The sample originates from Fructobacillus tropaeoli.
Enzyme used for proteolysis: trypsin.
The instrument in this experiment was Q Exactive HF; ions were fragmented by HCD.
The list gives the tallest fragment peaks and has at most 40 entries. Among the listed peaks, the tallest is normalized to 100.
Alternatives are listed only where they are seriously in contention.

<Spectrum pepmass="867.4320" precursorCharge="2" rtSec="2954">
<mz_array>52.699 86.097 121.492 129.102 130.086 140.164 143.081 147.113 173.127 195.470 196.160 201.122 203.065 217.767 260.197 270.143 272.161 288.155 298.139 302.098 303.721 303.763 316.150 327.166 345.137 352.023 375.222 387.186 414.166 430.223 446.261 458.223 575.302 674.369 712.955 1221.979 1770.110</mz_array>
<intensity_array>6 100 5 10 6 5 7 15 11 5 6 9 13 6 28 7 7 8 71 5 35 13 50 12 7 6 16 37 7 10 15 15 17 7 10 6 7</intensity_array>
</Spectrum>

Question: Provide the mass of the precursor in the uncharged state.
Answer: 1732.849 Da, i.e. (m/z − 1.00728) × 2.

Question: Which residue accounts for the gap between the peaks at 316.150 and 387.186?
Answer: That is a gap of 71.036, so it matches alanine (A) (residue mass 71.037).

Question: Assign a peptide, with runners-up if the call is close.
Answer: DSLAASNQSSVVEADLK [secure, 99%]

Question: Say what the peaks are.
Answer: 147.11 [y1], 260.20 [y2], 375.22 [y3], 446.26 [y4], 575.30 [y5], 674.37 [y6], 203.07 [b2], 316.15 [b3], 387.19 [b4], 458.22 [b5], 129.10 [y1-18], 130.09 [y1-17], 298.14 [b3-18], 288.16 [a3], 143.08 [internal AA], 173.13 [internal SL-28], 201.12 [internal SL], 272.16 [internal SLA], 86.10 [Imm-L/I]

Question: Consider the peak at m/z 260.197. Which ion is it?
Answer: Ion y2 is the peak at m/z 260.197: the last 2 residues (LK), charge 1+.

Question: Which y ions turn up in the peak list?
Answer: y1, y2, y3, y4, y5 and y6.

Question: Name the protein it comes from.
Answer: Ribosomal protein S18 acetylase RimI and related acetyltransferases (RimI) (R53137_KAKDMLNK_00379, A0ABN9YQP0), residues 45 to 61 (shared; other genes: 1).

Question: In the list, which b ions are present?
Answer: b2, b3, b4 and b5.